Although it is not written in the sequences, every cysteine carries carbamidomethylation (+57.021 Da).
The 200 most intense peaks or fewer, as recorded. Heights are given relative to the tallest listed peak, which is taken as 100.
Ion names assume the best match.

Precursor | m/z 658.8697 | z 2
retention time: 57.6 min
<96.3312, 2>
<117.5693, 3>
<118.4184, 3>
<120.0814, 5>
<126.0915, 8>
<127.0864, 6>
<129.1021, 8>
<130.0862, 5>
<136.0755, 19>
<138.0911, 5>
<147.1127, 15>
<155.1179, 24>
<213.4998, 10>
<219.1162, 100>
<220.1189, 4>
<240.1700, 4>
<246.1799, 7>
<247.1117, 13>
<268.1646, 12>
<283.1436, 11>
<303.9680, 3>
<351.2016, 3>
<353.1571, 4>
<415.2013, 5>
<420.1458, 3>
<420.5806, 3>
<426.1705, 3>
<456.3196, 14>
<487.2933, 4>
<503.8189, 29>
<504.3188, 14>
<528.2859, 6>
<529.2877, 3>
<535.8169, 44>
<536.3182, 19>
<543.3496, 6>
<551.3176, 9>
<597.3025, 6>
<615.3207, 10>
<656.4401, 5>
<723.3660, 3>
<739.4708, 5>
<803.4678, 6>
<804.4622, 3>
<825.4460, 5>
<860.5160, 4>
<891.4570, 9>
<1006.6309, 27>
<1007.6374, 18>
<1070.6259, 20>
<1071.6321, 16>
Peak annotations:
Imm-K(ac)-NH3 126.0915
y1-H2O 129.1021
y1-NH3 130.0862
y1 147.1127
a2 219.1162
a2 isotope 220.1189
int. PK(+42.01)-CO 240.1700
y2 246.1799
b2 247.1117
int. PK(+42.01) 268.1646
int. PK(+42.01)M(+15.99) 415.2013
y4 456.3196
y8²⁺ 487.2933
y9-CH4SO²⁺ 503.8189
y9-CH4SO²⁺ isotope 504.3188
int. PK(+42.01)M(+15.99)L 528.2859
int. PK(+42.01)M(+15.99)L isotope 529.2877
y9²⁺ 535.8169
y9²⁺ isotope 536.3182
y5 543.3496
b5-CH4SO 597.3025
int. PK(+42.01)M(+15.99)LS 615.3207
y6 656.4401
y7-CH4SO 739.4708
y7 803.4678
y9-CH4SO 1006.6309
y9-CH4SO isotope 1007.6374
y9 1070.6259
y9 isotope 1071.6321
Top hit: M(+15.99)VPK(+42.01)M(+15.99)LSPLVK
Confidence in the match: 0.99
Formula: C59H105N13O16S2; Precursor error: +0.4 ppm; Source protein: Phosphopantothenate--cysteine ligase (Ppcs, Q8VDG5); Protein positions: 209-219; Organism: Mus musculus

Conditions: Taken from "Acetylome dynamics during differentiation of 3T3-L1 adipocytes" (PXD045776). Derived from Mus musculus. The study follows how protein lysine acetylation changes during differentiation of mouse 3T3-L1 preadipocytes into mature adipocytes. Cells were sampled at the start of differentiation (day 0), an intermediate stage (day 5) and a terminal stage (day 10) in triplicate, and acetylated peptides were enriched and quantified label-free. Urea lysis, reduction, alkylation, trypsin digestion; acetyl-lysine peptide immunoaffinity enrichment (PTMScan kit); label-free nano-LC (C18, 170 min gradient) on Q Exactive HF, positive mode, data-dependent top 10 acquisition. Experimental condition: strain: 3T3-L1; material: differentiating adipocyte cells; extract: acetyl-lysine peptide immunoaffinity enrichment. Peptides were produced with trypsin as the protease. The mass spectrometer was Q Exactive HF.